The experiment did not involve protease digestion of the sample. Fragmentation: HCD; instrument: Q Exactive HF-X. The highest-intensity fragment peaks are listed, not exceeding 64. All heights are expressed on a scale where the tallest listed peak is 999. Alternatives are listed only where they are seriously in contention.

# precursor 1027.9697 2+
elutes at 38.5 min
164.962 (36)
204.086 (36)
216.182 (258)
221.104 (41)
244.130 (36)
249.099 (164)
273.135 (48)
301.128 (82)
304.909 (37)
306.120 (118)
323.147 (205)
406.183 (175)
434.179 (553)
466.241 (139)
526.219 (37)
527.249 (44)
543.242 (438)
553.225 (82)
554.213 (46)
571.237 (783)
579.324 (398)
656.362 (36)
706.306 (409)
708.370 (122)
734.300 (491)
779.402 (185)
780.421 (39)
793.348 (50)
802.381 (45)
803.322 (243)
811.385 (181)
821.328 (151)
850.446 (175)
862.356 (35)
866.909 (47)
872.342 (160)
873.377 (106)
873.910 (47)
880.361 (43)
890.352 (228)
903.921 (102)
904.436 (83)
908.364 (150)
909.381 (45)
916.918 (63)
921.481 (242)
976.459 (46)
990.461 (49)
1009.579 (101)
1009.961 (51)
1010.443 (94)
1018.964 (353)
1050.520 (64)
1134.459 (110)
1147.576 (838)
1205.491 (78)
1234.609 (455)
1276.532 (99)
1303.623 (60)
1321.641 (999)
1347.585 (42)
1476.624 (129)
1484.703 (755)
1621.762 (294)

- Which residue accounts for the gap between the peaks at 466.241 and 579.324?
  Observed difference: 113.083. Matching residue: leucine or isoleucine (L/I). Residue mass: 113.084.

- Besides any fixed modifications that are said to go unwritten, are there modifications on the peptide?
  Yes. Modification(s): cyclisation to pyroglutamate on the N-terminus.

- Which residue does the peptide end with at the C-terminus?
  Residue: glycine (G).

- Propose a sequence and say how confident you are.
  (pyro)-QHGQHYSSPEAAAEIRSFG
Assignment confidence: 0.99

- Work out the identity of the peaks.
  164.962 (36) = unknown
204.086 (36) = unknown
216.182 (258) = unknown
221.104 (41) = a2
244.130 (36) = unknown
249.099 (164) = b2
273.135 (48) = HY-CO internal
301.128 (82) = HY internal
304.909 (37) = unknown
306.120 (118) = b3
323.147 (205) = HGQ internal
406.183 (175) = a4
434.179 (553) = b4
466.241 (139) = y4
526.219 (37) = unknown
527.249 (44) = unknown
543.242 (438) = a5
553.225 (82) = b5-H2O
554.213 (46) = b5-NH3
571.237 (783) = b5
579.324 (398) = y5
656.362 (36) = unknown
706.306 (409) = a6
708.370 (122) = y6
734.300 (491) = b6
779.402 (185) = y7
780.421 (39) = unknown
793.348 (50) = unknown
802.381 (45) = y15-H2O^2
803.322 (243) = b7-H2O
811.385 (181) = y15^2
821.328 (151) = b7
850.446 (175) = y8
862.356 (35) = unknown
866.909 (47) = y16-NH3^2
872.342 (160) = unknown
873.377 (106) = unknown
873.910 (47) = unknown
880.361 (43) = unknown
890.352 (228) = b8-H2O
903.921 (102) = y17^2
904.436 (83) = unknown
908.364 (150) = b8
909.381 (45) = unknown
916.918 (63) = b17^2
921.481 (242) = y9
976.459 (46) = unknown
990.461 (49) = b18^2
1009.579 (101) = unknown
1009.961 (51) = unknown
1010.443 (94) = unknown
1018.964 (353) = precursor-H2O^2
1050.520 (64) = y10
1134.459 (110) = b10
1147.576 (838) = y11
1205.491 (78) = b11
1234.609 (455) = y12
1276.532 (99) = b12
1303.623 (60) = y13-H2O
1321.641 (999) = y13
1347.585 (42) = b13
1476.624 (129) = b14
1484.703 (755) = y14
1621.762 (294) = y15

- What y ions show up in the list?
  y4, y5, y6, y7, y8, y9, y10, y11, y12, y13, y14, y15 and y17.